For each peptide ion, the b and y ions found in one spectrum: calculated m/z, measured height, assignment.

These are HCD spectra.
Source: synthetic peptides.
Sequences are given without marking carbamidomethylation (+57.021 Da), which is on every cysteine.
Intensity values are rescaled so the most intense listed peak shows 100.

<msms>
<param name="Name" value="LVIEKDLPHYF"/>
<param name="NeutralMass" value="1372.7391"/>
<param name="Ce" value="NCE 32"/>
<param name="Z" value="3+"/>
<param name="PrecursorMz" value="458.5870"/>
<mz_array>166.086 213.160 329.150 460.237 466.208 524.759 563.261 581.301 676.345 791.372 919.467 1048.510</mz_array>
<intensity_array>100 25 18 13 13 7 38 10 8 12 23 14</intensity_array>
<ann>"y1" "b2" "y2" "y7++" "y3" "y8++" "y4" "y9++" "y5" "y6" "y7" "y8"</ann>
</msms>

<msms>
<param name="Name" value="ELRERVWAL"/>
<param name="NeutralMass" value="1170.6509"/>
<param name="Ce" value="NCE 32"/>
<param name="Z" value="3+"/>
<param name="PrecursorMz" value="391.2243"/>
<mz_array>132.102 203.139 342.693 392.227 399.235 465.269 485.267 520.785 528.278 684.379 783.447 969.526</mz_array>
<intensity_array>100 9 97 46 4 4 91 28 4 4 8 16</intensity_array>
<ann>"y1" "y2" "b5++" "b6++" "b3" "y7++" "b7++" "b8++" "b4" "b5" "b6" "b7"</ann>
</msms>

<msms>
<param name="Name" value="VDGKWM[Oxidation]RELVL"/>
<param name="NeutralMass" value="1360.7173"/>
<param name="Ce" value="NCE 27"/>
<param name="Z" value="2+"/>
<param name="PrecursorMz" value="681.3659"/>
<mz_array>132.102 215.103 231.170 272.124 400.219 509.742 545.807 566.284 574.318 586.298 615.819 629.398 631.832 733.334 776.433 889.435 962.513 1018.477 1131.562 1147.629 1230.630</mz_array>
<intensity_array>4 6 11 2 4 8 5 59 63 6 100 6 13 2 11 3 33 6 13 3 2</intensity_array>
<ann>"y1" "b2" "y2" "b3" "b4" "b8++" "y8++" "b9++" "y9++" "b5" "b10++" "y5" "y10++" "b6" "y6" "b7" "y7" "b8" "b9" "y9" "b10"</ann>
</msms>

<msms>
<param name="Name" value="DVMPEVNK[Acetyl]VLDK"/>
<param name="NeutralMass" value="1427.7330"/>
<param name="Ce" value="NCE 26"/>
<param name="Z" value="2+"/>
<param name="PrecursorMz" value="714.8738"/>
<mz_array>147.113 215.103 262.140 346.143 375.224 474.292 542.306 607.826 758.441 857.509 986.552 1083.604 1214.645</mz_array>
<intensity_array>2 24 2 5 2 1 100 35 6 6 4 59 5</intensity_array>
<ann>"y1" "b2" "y2" "b3" "y3" "y4" "y9++" "y10++" "y6" "y7" "y8" "y9" "y10"</ann>
</msms>

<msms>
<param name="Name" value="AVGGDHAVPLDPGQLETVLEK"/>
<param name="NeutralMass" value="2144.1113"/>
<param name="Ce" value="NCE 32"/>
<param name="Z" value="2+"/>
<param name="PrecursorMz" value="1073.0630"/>
<mz_array>147.113 171.113 276.155 389.239 400.183 488.308 537.242 589.356 608.279 657.826 707.347 714.367 718.398 778.889 804.400 829.413 831.482 873.475 917.484 959.541 1016.562 1032.511 1113.615 1186.585 1228.642 1314.644 1427.728 1438.779 1537.847 1556.770 1608.884</mz_array>
<intensity_array>5 1 7 11 1 5 28 7 73 5 100 3 6 2 2 2 6 2 6 1 2 44 52 2 3 4 2 38 4 1 2</intensity_array>
<ann>"y1" "b2" "y2" "y3" "b5" "y4" "b6" "y5" "b7" "b14++" "b8" "b15++" "y6" "b16++" "b9" "b17++" "y7" "y16++" "b10" "y8" "y9" "b11" "y10" "b13" "y11" "b14" "b15" "y13" "y14" "b16" "y15"</ann>
</msms>

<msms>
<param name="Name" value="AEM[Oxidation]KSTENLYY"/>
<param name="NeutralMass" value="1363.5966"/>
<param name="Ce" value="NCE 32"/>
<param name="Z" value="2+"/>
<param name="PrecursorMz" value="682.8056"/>
<mz_array>182.081 201.087 345.145 348.122 397.173 454.195 458.229 476.217 510.737 563.249 592.269 664.297 793.340 802.362 889.394 907.383 1017.489 1020.467 1164.524 1183.530</mz_array>
<intensity_array>55 29 100 19 5 41 4 9 19 8 1 5 16 3 5 48 2 32 1 2</intensity_array>
<ann>"y1" "b2" "y2" "b3" "b7++" "b8++" "y3" "b4" "b9++" "b5" "b10++" "b6" "b7" "y6" "y7" "b8" "y8" "b9" "y9" "b10"</ann>
</msms>

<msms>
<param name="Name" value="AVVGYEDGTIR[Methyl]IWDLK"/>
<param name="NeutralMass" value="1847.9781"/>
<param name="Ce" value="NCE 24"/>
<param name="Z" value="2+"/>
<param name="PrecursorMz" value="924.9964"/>
<mz_array>147.113 171.113 260.197 375.224 561.303 734.336 761.899 790.409 795.402 839.944 851.944 1115.657 1230.684 1359.727 1474.769 1579.812 1589.796</mz_array>
<intensity_array>6 7 100 9 6 31 8 36 28 73 7 60 19 17 7 8 95</intensity_array>
<ann>"y1" "b2" "y2" "y3" "y4" "b7" "y12++" "y13++" "b14++" "y14++" "b15++" "y9" "y10" "y11" "b13" "y13" "b14"</ann>
</msms>

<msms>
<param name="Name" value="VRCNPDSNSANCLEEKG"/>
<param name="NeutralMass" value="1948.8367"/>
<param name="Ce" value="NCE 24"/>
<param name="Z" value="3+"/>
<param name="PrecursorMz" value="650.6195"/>
<mz_array>204.134 256.177 265.629 314.155 333.177 368.171 371.669 415.185 416.207 425.192 460.711 462.219 472.206 504.227 515.722 530.250 551.241 561.248 575.304 604.764 608.262 688.278 710.804 735.334 742.330 744.820 809.341 829.362 849.377 873.862 920.414 943.405 1007.446 1030.437 1101.474 1121.489 1208.521 1215.517</mz_array>
<intensity_array>34 6 6 4 27 7 55 32 4 13 10 35 34 18 56 85 8 4 28 3 11 25 14 35 38 6 13 30 100 10 61 28 38 10 13 20 24 8</intensity_array>
<ann>"y2" "b2" "b4++" "b5++" "y3" "y6++" "b6++" "b7++" "b3" "y7++" "y8++" "y4" "b8++" "y9++" "b9++" "b4" "b10++" "y10++" "y5" "y11++" "b11++" "b12++" "y13++" "y6" "b6" "b13++" "b14++" "b7" "y7" "b15++" "y8" "b8" "y9" "b9" "b10" "y10" "y11" "b11"</ann>
</msms>